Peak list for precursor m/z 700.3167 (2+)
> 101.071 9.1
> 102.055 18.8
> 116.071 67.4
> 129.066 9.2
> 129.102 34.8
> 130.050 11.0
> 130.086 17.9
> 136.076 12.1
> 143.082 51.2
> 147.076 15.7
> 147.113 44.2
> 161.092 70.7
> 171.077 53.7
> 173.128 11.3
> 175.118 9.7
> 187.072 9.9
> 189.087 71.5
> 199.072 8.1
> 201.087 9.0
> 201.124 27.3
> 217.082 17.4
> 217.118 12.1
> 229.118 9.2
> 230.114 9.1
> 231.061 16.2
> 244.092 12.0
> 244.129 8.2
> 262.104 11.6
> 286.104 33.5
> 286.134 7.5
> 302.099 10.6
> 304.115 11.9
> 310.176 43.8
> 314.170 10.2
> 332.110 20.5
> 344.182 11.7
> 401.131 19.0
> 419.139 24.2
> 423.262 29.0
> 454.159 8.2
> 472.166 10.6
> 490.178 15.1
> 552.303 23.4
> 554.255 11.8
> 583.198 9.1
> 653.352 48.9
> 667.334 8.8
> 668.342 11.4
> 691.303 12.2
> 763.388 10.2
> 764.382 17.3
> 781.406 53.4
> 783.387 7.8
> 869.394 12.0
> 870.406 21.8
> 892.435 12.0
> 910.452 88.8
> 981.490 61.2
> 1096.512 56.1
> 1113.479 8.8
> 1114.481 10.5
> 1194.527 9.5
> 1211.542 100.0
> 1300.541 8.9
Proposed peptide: STDDAEQTELYK
Chance of being right: 99%
Modifications: none
Chemical formula: C58H90N14O26
Monoisotopic mass: 1398.6151 Da
Matched intensity: 73%
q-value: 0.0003
Protein match: ABC transporter substrate-binding protein (GXM18_26750, A0ABX6JJ88)
Position in protein: 464-475
Organism: Blautia producta
Fragment annotation: 147.113 [y1+]; 310.176 [y2+]; 423.262 [y3+]; 552.303 [y4+]; 653.352 [y5+]; 781.406 [y6+]; 910.452 [y7+]; 981.490 [y8+]; 1096.512 [y9+]; 1211.542 [y10+]; 189.087 [b2+]; 304.115 [b3+]; 419.139 [b4+]; 490.178 [b5+]; 129.102 [y1-H2O+]; 130.086 [y1-NH3+]; 764.382 [y6-NH3+]; 892.435 [y7-H2O+]; 1194.527 [y10-NH3+]; 171.077 [b2-H2O+]; 286.104 [b3-H2O+]; 401.131 [b4-H2O+]; 472.166 [b5-H2O+]; 161.092 [a2+]; 691.303 [p-H2O++]; 187.072 [internal DA]; 199.072 [internal TD-H2O]; 201.087 [internal AE]; 217.082 [internal TD]; 230.114 [internal QT]; 231.061 [internal DD]; 302.099 [internal DDA]; 332.110 [internal TDD]; 344.182 [internal TEL]; 101.071 [immonium Q]; 102.055 [immonium E]; 136.076 [immonium Y]

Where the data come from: The sample under study is from Blautia producta ATCC 27340 = DSM 2950. Experimental condition: strain: DSM 2950; genome: CP039126; material: cells; time: exponential phase; medium: YCFA; extract: low-molecular-weight fraction, basic depletion (ACN/TEAB). Digestion enzyme: trypsin. Fragmentation was carried out by HCD.